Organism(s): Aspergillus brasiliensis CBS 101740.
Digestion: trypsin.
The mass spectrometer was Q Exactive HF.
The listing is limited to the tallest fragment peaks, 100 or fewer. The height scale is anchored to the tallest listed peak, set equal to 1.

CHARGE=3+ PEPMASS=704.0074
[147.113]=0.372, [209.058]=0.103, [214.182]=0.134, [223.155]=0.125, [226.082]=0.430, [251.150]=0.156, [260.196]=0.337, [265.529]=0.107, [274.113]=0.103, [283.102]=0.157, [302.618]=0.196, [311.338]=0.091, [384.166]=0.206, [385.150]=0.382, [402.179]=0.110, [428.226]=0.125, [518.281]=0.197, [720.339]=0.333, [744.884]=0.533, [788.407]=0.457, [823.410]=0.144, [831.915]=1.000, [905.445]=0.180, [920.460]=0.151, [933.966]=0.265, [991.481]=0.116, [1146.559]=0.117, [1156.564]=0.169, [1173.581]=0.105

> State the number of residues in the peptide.
19 residues.

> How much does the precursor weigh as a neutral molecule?
It comes to 2109.000 Da, via (m/z − 1.00728) × 3.

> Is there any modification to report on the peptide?
Modifications to report: none.

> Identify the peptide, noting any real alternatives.
1) ENGFSSPRPFASISDEELK 99%

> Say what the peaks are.
mz,ion
831.915,y15^2
744.884,y13^2
788.407,y14^2
226.082,b2-H2O
147.113,y1
260.196,y2
720.339,y6
933.966,y17^2
518.281,y4
905.445,y16^2
283.102,b3-H2O
920.460,y8
823.410,y15-NH3^2
428.226,internal SSPR
991.481,y9

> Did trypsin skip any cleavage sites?
Missed sites: 0.

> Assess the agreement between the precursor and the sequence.
The theoretical value, m/z 704.0078, yields a relative error of -0.5 ppm.

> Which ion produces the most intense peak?
m/z: 831.915 | Ion: y15^2 | Description: the last 15 residues (SSPRPFASISDEELK), charge 2+

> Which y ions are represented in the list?
y1, y2, y4, y6, y8, y9, y13, y14, y15, y16 and y17.